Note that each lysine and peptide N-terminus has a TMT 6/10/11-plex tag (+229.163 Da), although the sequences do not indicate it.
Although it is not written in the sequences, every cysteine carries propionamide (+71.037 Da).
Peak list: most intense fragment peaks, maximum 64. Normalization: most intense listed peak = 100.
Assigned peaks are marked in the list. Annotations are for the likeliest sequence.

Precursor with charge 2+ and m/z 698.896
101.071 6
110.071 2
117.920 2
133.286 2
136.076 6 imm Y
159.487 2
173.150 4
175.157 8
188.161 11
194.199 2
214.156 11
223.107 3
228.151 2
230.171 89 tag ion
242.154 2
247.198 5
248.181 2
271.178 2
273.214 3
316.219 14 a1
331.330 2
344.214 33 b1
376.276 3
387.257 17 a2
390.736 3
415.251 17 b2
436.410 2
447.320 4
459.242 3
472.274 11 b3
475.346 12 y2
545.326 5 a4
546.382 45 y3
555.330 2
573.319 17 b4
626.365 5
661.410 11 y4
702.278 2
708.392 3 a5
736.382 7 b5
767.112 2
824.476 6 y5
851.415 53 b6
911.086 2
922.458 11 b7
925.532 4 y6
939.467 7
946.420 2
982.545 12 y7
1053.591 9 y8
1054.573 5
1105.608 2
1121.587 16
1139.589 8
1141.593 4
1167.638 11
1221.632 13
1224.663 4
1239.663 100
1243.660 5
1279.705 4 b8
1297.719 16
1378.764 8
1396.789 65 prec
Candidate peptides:
#1 NAGTYDAKV	0.99
Monoisotopic mass: 1395.7764 Da
Bonds covered: 8 of 8
Protein match: Tubulin polymerization-promoting protein family member 3 (Tppp3, Q9CRB6)
Neutral mass: 1395.777 Da
Termini: one end was not made by the enzyme

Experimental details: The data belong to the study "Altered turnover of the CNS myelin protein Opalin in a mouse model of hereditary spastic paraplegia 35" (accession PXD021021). The material is from Mus musculus. Sample details: material: brain myelin; mixed conditions: wild type and FA2H knockout at 6, 13 and 17 months. Peptides were generated by digestion with trypsin. What were the spectra measured on? LTQ Orbitrap Velos. Fragment m/z values are singly charged equivalents where a charge could be assigned, and as recorded otherwise.